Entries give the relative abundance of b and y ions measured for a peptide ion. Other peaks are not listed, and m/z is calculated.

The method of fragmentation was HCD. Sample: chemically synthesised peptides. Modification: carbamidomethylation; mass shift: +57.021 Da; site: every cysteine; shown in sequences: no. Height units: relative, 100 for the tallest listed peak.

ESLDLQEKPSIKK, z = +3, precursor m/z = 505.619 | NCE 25
<pre>
[147.113 4.0] [y1]
[217.082 3.0] [b2]
[275.208 1.0] [y2]
[286.692 6.0] [y5²⁺]
[350.739 5.0] [y6²⁺]
[415.261 7.0] [y7²⁺]
[475.324 2.0] [y4]
[479.290 26.0] [y8²⁺]
[535.832 50.0] [y9²⁺]
[572.377 14.0] [y5]
[593.346 100.0] [y10²⁺]
[649.888 28.0] [y11²⁺]
[693.404 7.0] [y12²⁺]
[700.472 1.0] [y6]
[829.514 1.0] [y7]
</pre>

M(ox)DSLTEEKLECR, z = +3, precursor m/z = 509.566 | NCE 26
<pre>
[175.119 4.0] [y1]
[263.070 31.0] [b2]
[289.142 5.0] [y4²⁺]
[335.150 18.0] [y2]
[350.102 9.0] [b3]
[353.189 12.0] [y5²⁺]
[417.711 33.0] [y6²⁺]
[463.186 2.0] [b4]
[464.192 25.0] [y3]
[482.232 72.0] [y7²⁺]
[532.756 100.0] [y8²⁺]
[564.233 2.0] [b5]
[577.276 37.0] [y4]
[589.298 43.0] [y9²⁺]
[632.814 99.0] [y10²⁺]
[690.327 65.0] [y11²⁺]
[705.371 9.0] [y5]
[834.414 7.0] [y6]
[963.456 4.0] [y7]
[1064.504 4.0] [y8]
</pre>

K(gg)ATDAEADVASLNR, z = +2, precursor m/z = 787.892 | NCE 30
<pre>
[175.119 8.0] [y1]
[289.162 8.0] [y2]
[314.182 49.0] [b2]
[402.246 7.0] [y3]
[415.230 25.0] [b3]
[489.278 24.0] [y4]
[530.257 15.0] [b4]
[560.315 35.0] [y5]
[601.294 15.0] [b5]
[659.383 35.0] [y6]
[730.337 12.0] [b6]
[774.410 29.0] [y7]
[801.374 6.0] [b7]
[845.448 50.0] [y8]
[916.401 5.0] [b8]
[974.490 48.0] [y9]
[1015.469 6.0] [b9]
[1045.527 55.0] [y10]
[1086.506 5.0] [b10]
[1160.554 47.0] [y11]
[1173.538 2.0] [b11]
[1261.602 100.0] [y12]
[1332.639 28.0] [y13]
</pre>

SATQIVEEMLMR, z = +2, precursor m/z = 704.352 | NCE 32
<pre>
[159.076 14.0] [b2]
[175.119 11.0] [y1]
[260.124 7.0] [b3]
[306.159 6.0] [y2]
[388.183 10.0] [b4]
[419.243 6.0] [y3]
[501.267 7.0] [b5]
[550.284 11.0] [y4]
[679.327 19.0] [y5]
[729.378 3.0] [b7]
[808.369 47.0] [y6]
[907.438 100.0] [y7]
[1020.522 55.0] [y8]
[1148.580 12.0] [y9]
[1249.628 4.0] [y10]
</pre>

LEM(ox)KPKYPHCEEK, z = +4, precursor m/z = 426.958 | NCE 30
<pre>
[147.113 24.7] [y1]
[243.134 18.0] [b2]
[276.155 22.5] [y2]
[351.647 6.7] [y5²⁺]
[372.210 4.5] [b6²⁺]
[396.522 6.7] [y9³⁺]
[400.174 37.1] [y6²⁺]
[405.198 2.2] [y3]
[434.211 4.5] [b10³⁺]
[439.220 5.6] [y10³⁺]
[477.225 2.2] [b11³⁺]
[481.705 7.9] [y7²⁺]
[488.232 42.7] [y11³⁺]
[520.239 5.6] [b12³⁺]
[531.246 31.5] [y12³⁺]
[545.753 11.2] [y8²⁺]
[565.229 44.9] [y4]
[570.797 4.5] [b9²⁺]
[594.279 100.0] [y9²⁺]
[658.327 29.2] [y10²⁺]
[702.288 20.2] [y5]
[731.844 3.4] [y11²⁺]
[799.340 49.4] [y6]
[962.404 22.5] [y7]
[1187.551 3.4] [y9]
</pre>

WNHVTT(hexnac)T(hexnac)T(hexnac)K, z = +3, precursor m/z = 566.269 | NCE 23
<pre>
[301.130 42.0] [b2]
[438.188 91.0] [b3]
[537.257 100.0] [b4]
[638.305 45.0] [b5]
</pre>

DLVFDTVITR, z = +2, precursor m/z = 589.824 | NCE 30
<pre>
[229.118 92.0] [b2]
[276.167 5.0] [y2]
[328.187 29.0] [b3]
[426.235 1.0] [y7²⁺]
[475.255 2.0] [b4]
[589.367 32.0] [y5]
[590.282 3.0] [b5]
[704.394 47.0] [y6]
[851.462 100.0] [y7]
[950.531 24.0] [y8]
</pre>

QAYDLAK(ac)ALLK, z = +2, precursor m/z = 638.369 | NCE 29
<pre>
[147.113 22.0] [y1]
[200.103 34.0] [b2]
[260.197 24.0] [y2]
[343.234 1.0] [y6²⁺]
[363.166 15.0] [b3]
[373.281 14.0] [y3]
[399.776 6.0] [y7²⁺]
[444.318 28.0] [y4]
[457.289 1.0] [y8²⁺]
[478.193 5.0] [b4]
[538.821 5.0] [y9²⁺]
[591.277 2.0] [b5]
[614.424 51.0] [y5]
[662.314 3.0] [b6]
[685.461 100.0] [y6]
[798.545 48.0] [y7]
[832.420 1.0] [b7]
[903.457 2.0] [b8]
[913.572 57.0] [y8]
[1076.635 66.0] [y9]
[1129.625 1.0] [b10]
[1147.672 11.0] [y10]
</pre>

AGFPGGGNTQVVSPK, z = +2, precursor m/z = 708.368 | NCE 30
<pre>
[147.113 1.0] [y1]
[244.166 8.0] [y2]
[276.134 3.0] [b3]
[331.198 11.0] [y3]
[430.266 3.0] [y4]
[529.334 2.0] [y5]
[570.804 100.0] [y12²⁺]
[644.338 7.0] [y13²⁺]
[657.393 2.0] [y6]
[758.441 2.0] [y7]
[872.484 1.0] [y8]
[929.505 2.0] [y9]
[986.527 6.0] [y10]
[1043.548 15.0] [y11]
[1140.601 15.0] [y12]
</pre>

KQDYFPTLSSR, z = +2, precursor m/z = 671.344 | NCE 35
<pre>
[175.119 9.0] [y1]
[257.161 10.0] [b2]
[262.151 4.0] [y2]
[330.687 3.0] [y6²⁺]
[349.183 8.0] [y3]
[372.188 12.0] [b3]
[404.222 2.0] [y7²⁺]
[462.267 5.0] [y4]
[535.251 4.0] [b4]
[563.315 6.0] [y5]
[660.367 100.0] [y6]
[682.320 5.0] [b5]
[807.436 38.0] [y7]
[970.499 41.0] [y8]
[1085.526 55.0] [y9]
[1213.585 28.0] [y10]
</pre>

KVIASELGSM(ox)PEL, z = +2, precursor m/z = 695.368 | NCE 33
<pre>
[132.102 2.0] [y1]
[228.171 4.0] [b2]
[261.145 7.0] [y2]
[341.255 11.0] [b3]
[358.197 100.0] [y3]
[371.229 2.0] [b7²⁺]
[412.292 9.0] [b4]
[443.256 2.0] [b9²⁺]
[499.324 4.0] [b5]
[505.233 4.0] [y4]
[516.773 2.0] [b10²⁺]
[628.366 13.0] [b6]
[649.286 2.0] [y6]
[741.451 12.0] [b7]
[762.370 2.0] [y7]
[798.472 8.0] [b8]
[885.504 11.0] [b9]
[1032.539 21.0] [b10]
</pre>

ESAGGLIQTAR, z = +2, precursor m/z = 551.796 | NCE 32
<pre>
[175.119 11.0] [y1]
[217.082 10.0] [b2]
[246.156 9.0] [y2]
[288.119 2.0] [b3]
[294.677 4.0] [y5²⁺]
[347.204 26.0] [y3]
[351.219 1.0] [y6²⁺]
[402.162 1.0] [b5]
[475.262 79.0] [y4]
[515.246 2.0] [b6]
[588.346 100.0] [y5]
[701.430 26.0] [y6]
[758.452 39.0] [y7]
[815.473 77.0] [y8]
[886.510 41.0] [y9]
[973.543 6.0] [y10]
</pre>

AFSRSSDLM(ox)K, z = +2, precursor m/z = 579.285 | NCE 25
<pre>
[147.113 25.0] [y1]
[294.148 12.5] [y2]
[407.232 62.5] [y3]
[506.232 12.5] [b9²⁺]
[751.337 100.0] [b7]
[864.421 37.5] [b8]
[1011.456 43.8] [b9]
</pre>